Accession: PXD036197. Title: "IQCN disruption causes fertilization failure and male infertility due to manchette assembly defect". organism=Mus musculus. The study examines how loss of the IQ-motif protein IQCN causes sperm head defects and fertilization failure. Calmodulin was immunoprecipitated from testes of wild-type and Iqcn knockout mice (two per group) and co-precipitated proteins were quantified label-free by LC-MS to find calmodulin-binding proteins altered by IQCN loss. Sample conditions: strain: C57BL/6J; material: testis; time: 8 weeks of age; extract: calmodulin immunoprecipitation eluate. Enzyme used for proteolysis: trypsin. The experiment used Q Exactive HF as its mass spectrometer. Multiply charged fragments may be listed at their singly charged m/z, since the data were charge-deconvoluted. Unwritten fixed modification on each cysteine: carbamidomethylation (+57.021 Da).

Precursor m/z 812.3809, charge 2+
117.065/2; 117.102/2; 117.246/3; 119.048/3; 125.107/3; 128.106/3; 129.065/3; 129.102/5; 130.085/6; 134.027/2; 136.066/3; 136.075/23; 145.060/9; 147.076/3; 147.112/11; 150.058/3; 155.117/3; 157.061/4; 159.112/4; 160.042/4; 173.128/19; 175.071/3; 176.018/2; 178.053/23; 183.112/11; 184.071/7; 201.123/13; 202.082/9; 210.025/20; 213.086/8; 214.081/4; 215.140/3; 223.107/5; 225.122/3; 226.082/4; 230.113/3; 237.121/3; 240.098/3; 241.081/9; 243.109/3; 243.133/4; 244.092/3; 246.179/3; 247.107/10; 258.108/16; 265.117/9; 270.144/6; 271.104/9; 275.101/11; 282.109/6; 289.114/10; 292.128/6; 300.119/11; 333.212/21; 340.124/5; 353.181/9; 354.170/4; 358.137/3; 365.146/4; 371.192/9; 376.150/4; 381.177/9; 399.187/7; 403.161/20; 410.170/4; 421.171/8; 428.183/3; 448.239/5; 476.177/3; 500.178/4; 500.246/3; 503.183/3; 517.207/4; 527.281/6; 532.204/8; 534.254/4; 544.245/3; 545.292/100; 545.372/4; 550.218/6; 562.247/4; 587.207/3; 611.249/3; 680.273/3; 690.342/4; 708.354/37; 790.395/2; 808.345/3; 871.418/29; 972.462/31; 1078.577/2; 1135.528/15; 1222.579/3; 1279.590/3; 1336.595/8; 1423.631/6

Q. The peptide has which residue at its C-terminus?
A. Lysine (K)

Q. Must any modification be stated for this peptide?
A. No reportable modification.

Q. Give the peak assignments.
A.
  147.112 y1 +K
  246.179 y2 +V
  333.212 y3 +S
  448.239 y4 +D
  545.292 y5 +P
  708.354 y6 +Y
  871.418 y7 +Y
  972.462 y8 +T
  1135.528 y9 +Y
  1279.590 y11 +GS
  1336.595 y12 +G
  1423.631 y13 +S
  201.123 b2 +IS
  129.102 y1-H2O
  130.085 y1-NH3
  527.281 y5-H2O
  690.342 y6-H2O
  183.112 b2-H2O
  270.144 b3-H2O
  173.128 a2
  117.065 int(SG-CO)
  145.060 int(SG)
  147.076 int(SS-CO)
  157.061 int(SS-H2O)
  175.071 int(SS)
  184.071 int(SGG-H2O)
  202.082 int(SGG)
  213.086 int(PD)
  237.121 int(YT-CO)
  247.107 int(YT-H2O)
  265.117 int(YT)
  282.109 int(PDS-H2O)
  289.114 int(SSGG)
  300.119 int(PDS)
  365.146 int(GGSY)
  376.150 int(YPD)
  399.187 int(PDSV)
  410.170 int(YTY-H2O)
  428.183 int(YTY)
  136.075 imm(Y)

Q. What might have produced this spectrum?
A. ISSGGSYTYYPDSVK
Conf.: 99%

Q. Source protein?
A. VH7183-DSP2-JH3-CH1 protein (VH7183-DSP2-JH3-CH1, Q65ZL8), residues 70 to 84 (not unique: other genes encoding it, 31).